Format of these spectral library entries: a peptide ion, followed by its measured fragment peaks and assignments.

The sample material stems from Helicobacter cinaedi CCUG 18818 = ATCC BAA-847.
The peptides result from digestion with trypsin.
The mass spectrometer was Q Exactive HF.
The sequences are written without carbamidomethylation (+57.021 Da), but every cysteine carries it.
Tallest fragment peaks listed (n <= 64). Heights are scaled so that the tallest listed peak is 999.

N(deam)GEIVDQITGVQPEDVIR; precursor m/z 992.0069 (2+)
[1568.830,148] "y14+"
[1469.760,361] "y13+"
[1452.749,30]
[1354.734,170] "y12+"
[1337.710,91] "y12-NH3+"
[1226.674,305] "y11+"
[1127.557,29] "b11+"
[1113.590,999] "y10+"
[1096.567,37] "y10-NH3+"
[1069.567,31]
[1012.541,543] "y9+"
[955.521,130] "y8+"
[870.419,79] "b8+"
[856.451,385] "y7+"
[853.401,33] "b8-NH3+"
[852.409,38] "b8-H2O+"
[839.429,196] "y7-NH3+"
[838.442,111] "y7-H2O+"
[757.336,112] "b7+"
[740.313,48] "b7-NH3+"
[739.324,54] "b7-H2O+"
[728.393,727] "y6+"
[711.363,50] "y6-NH3+"
[646.304,36]
[629.276,82] "b6+"
[614.319,34] "y5-NH3+"
[611.266,53] "b6-H2O+"
[583.272,47]
[526.213,37]
[514.250,184] "b5+"
[502.298,119] "y4+"
[500.283,30]
[496.240,51] "b5-H2O+"
[486.257,139] "a5+"
[469.230,57]
[468.246,40]
[456.246,58] "internal IVDQ"
[441.192,42]
[415.182,418] "b4+"
[401.167,61]
[397.171,78] "b4-H2O+"
[387.271,229] "y3+"
[387.186,196] "a4+"
[369.177,92]
[357.177,36] "internal DQI"
[356.144,46]
[343.161,87] "internal VDQ"
[328.187,29] "internal IVD"
[304.004,33]
[302.098,741] "b3+"
[300.155,34] "internal GEI"
[288.203,75] "y2+"
[284.088,50] "b3-H2O+"
[274.103,60] "a3+"
[256.092,35]
[244.092,73] "internal DQ"
[243.133,52] "internal EI"
[215.139,40] "internal IT"
[213.160,37] "internal IV"
[197.128,32] "internal IT-H2O"
[185.165,29] "internal IV-CO"
[175.119,148] "y1+"
[173.055,77] "b2+"
[145.061,40] "a2+"
Certainty: firm

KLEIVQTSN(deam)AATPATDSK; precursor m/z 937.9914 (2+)
[1634.782,44]
[1505.768,41]
[1392.655,96]
[1391.675,188] "y14+"
[1292.593,127] "y13+"
[1275.583,161] "y13-NH3+"
[1274.577,61] "y13-H2O+"
[1257.672,144] "b12+"
[1240.642,39] "b12-NH3+"
[1239.657,71] "b12-H2O+"
[1164.541,196] "y12+"
[1156.613,81] "b11+"
[1146.527,59] "y12-H2O+"
[1139.603,32] "b11-NH3+"
[1085.579,51] "b10+"
[1063.490,151] "y11+"
[1014.543,53] "b9+"
[976.451,86] "y10+"
[944.422,36]
[928.974,67] "precursor-H2O++"
[861.436,156] "y9+"
[812.480,81] "b7+"
[790.388,86] "y8+"
[719.357,233] "y7+"
[711.434,75] "b6+"
[701.345,46] "y7-H2O+"
[675.319,42]
[618.422,62]
[618.309,999] "y6+"
[606.336,33]
[600.299,119] "y6-H2O+"
[584.377,60]
[583.383,122] "b5+"
[556.383,40]
[555.387,103] "a5+"
[521.252,74] "y5+"
[484.313,175] "b4+"
[473.652,36]
[472.203,59] "internal PATDS"
[470.299,58]
[466.303,38] "b4-H2O+"
[456.318,146] "a4+"
[450.221,141] "y4+"
[385.171,144] "internal PATD"
[371.229,122] "b3+"
[367.160,32]
[356.220,56] "internal LEI"
[353.218,94] "b3-H2O+"
[349.171,95] "y3+"
[342.201,47] "internal EIV"
[304.115,33] "internal TSN(deam)"
[304.023,140]
[270.146,37] "internal ATP"
[243.135,127] "internal LE"
[242.186,61] "b2+"
[234.145,230] "y2+"
[228.135,45] "internal VQ"
[215.138,37] "internal LE-CO"
[213.659,93]
[197.165,95]
[169.097,49] "internal PA"
[147.113,77] "y1+"
[130.087,40] "y1-NH3+"
[129.102,261] "y1-H2O+"
Certainty: firm

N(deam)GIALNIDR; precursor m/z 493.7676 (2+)
[873.552,25]
[871.498,31] "y8+"
[814.477,40] "y7+"
[787.372,66]
[774.451,36]
[745.461,492]
[739.373,41]
[727.452,45]
[701.394,809] "y6+"
[661.373,27]
[641.314,31]
[640.300,45]
[630.357,411] "y5+"
[614.362,26]
[599.353,45]
[598.392,135]
[571.359,60]
[541.369,34]
[517.273,308] "y4+"
[500.245,50] "y4-NH3+"
[486.272,100]
[477.248,26]
[458.281,37]
[452.286,28]
[437.282,72]
[429.296,41]
[428.773,25]
[428.287,389]
[403.229,58] "y3+"
[389.255,25]
[357.175,52] "b4+"
[339.205,31]
[329.182,80] "a4+"
[318.182,27]
[304.167,42]
[299.172,48] "internal ALN"
[290.146,47] "y2+"
[286.139,108] "b3+"
[282.181,92]
[273.119,36] "y2-NH3+"
[260.197,66]
[258.145,103] "a3+"
[242.186,94]
[241.118,29]
[240.134,71]
[228.134,42]
[225.160,36]
[200.140,35]
[197.165,28]
[186.124,97]
[185.129,56]
[175.119,248] "y1+"
[173.056,41] "b2+"
[169.097,101]
[158.092,27] "y1-NH3+"
[157.133,62]
[147.113,86]
[145.061,29] "a2+"
[143.118,33]
[141.102,28]
[136.076,43]
[130.087,51]
[129.102,999]
[120.081,101]
Certainty: firm